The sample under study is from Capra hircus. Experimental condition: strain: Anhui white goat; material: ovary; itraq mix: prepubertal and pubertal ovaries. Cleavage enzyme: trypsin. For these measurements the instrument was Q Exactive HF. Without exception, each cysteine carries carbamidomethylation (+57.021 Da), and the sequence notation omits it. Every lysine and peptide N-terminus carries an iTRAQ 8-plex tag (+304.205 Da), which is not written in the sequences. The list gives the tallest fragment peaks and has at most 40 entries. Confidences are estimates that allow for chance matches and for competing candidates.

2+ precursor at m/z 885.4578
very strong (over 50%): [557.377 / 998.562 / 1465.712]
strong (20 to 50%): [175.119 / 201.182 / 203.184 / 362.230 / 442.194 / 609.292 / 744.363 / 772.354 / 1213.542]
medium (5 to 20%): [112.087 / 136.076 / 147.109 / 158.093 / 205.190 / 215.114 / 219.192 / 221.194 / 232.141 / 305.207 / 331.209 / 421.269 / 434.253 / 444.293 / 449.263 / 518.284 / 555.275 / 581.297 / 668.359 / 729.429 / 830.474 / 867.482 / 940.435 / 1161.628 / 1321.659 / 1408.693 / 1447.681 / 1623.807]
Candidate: GSCYPATGDLLVGR (confidence 0.99)
Modified residues: only the fixed ones
Monoisotopic mass: 1768.9085 Da
Mass error: -4.2 ppm
Explained intensity: 67%
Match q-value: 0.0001
Precursor neutral mass: 1768.901 Da
Order not shown by the fragments: P5-A6, G8-D9
Fragment annotation: 112.087 -> imm R-NH3, 136.076 -> imm Y, 158.093 -> y1-NH3, 175.119 -> y1, 215.114 -> y2-NH3, 232.141 -> y2, 331.209 -> y3, 362.230 -> b1, 421.269 -> a2, 442.194 -> int(PATGD), 444.293 -> y4, 449.263 -> b2, 555.275 -> int(PATGDL), 557.377 -> y5, 581.297 -> a3, 609.292 -> b3, 729.429 -> y7, 744.363 -> a4, 772.354 -> b4, 830.474 -> y8, 998.562 -> y10, 1161.628 -> y11, 1213.542 -> b9, 1321.659 -> y12, 1408.693 -> y13